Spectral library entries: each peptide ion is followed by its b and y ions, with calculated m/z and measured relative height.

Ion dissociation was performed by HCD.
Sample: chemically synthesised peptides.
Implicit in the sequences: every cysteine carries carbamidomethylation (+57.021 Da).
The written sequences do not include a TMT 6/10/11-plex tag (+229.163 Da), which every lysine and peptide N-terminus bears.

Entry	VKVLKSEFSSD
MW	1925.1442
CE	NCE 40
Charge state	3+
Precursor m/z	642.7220
Mass,int,Ion
134.045,30,y1
221.077,88,y2
308.109,18,y3
329.239,91,b1
343.752,100,b2++
393.286,97,b3++
449.828,73,b4++
628.457,52,b5++
671.973,21,b6++
686.497,36,b2
736.494,76,b7++
785.565,33,b3
799.464,42,y10++
810.029,42,b8++
853.545,12,b9++
898.649,30,b4
1028.510,33,y7
1141.594,33,y8
1240.662,21,y9

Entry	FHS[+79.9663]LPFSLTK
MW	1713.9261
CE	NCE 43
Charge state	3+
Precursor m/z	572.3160
Mass,int,Ion
257.652,19,b2++
341.152,18,b3++
376.276,56,y1
377.239,35,b1
397.694,2,b4++
446.220,1,b5++
461.284,2,y6++
477.323,100,y2
514.298,24,b2
590.407,36,y3
601.325,3,y8++
677.440,77,y4
824.508,21,y5
921.561,7,y6

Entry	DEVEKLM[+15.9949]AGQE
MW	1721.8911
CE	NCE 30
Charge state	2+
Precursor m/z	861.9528
Mass,int,Ion
148.060,2,y1
276.119,10,y2
333.140,8,y3
345.197,93,b1
404.178,9,y4
474.240,70,b2
530.308,67,b5++
551.213,6,y5
586.850,100,b6++
660.368,60,b7++
695.886,40,b8++
702.351,44,b4
724.397,26,b9++
788.426,65,b10++
1021.555,6,y7
1059.609,12,b5
1150.598,4,y8
1172.693,12,b6
1249.666,4,y9
1319.728,2,b7
1378.708,4,y10

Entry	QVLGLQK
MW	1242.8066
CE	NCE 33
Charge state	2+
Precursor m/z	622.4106
Mass,int,Ion
358.229,100,b1
376.276,62,y1
457.297,84,b2
504.334,34,y2
570.381,63,b3
617.418,18,y3
627.403,33,b4
674.440,95,y4
740.487,37,b5
787.524,65,y5
868.545,21,b6
886.592,67,y6

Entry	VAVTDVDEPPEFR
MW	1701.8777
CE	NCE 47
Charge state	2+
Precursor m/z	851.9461
Mass,int,Ion
175.119,72,y1
322.187,80,y2
329.239,100,b1
400.276,88,b2
451.230,3,y3
499.344,25,b3
548.283,12,y4
600.392,6,b4
645.336,64,y5
715.419,32,b5
774.378,8,y6
814.487,2,b6
929.514,8,b7
988.473,1,y8
1058.557,1,b8

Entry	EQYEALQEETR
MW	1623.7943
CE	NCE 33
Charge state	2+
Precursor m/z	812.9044
Mass,int,Ion
175.119,38,y1
276.167,100,y2
359.213,55,b1
405.209,25,y3
487.271,41,b2
534.252,8,y4
650.335,26,b3
662.310,9,y5
775.394,15,y6
779.377,57,b4
846.432,46,y7
850.414,80,b5
963.498,56,b6
975.474,24,y8
1091.557,33,b7
1138.537,34,y9
1220.600,28,b8
1266.596,40,y10
1349.642,34,b9
1450.690,9,b10

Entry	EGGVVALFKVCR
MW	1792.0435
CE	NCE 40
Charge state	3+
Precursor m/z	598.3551
Mass,int,Ion
175.119,63,y1
335.150,14,y2
359.213,29,b1
396.242,5,y4++
416.234,9,b2
434.218,13,y3
469.776,8,y5++
473.256,41,b3
526.318,8,y6++
561.836,9,y7++
572.324,100,b4
611.371,11,y8++
660.905,4,y9++
671.393,65,b5
680.424,29,b9++
717.926,28,y11++
729.958,7,b10++
742.430,58,b6
791.476,11,y4
809.973,16,b11++
855.514,23,b7
938.544,20,y5
1002.582,10,b8
1051.628,14,y6
1122.666,24,y7
1221.734,16,y8
1320.802,2,y9
1377.824,1,y10
1434.845,6,y11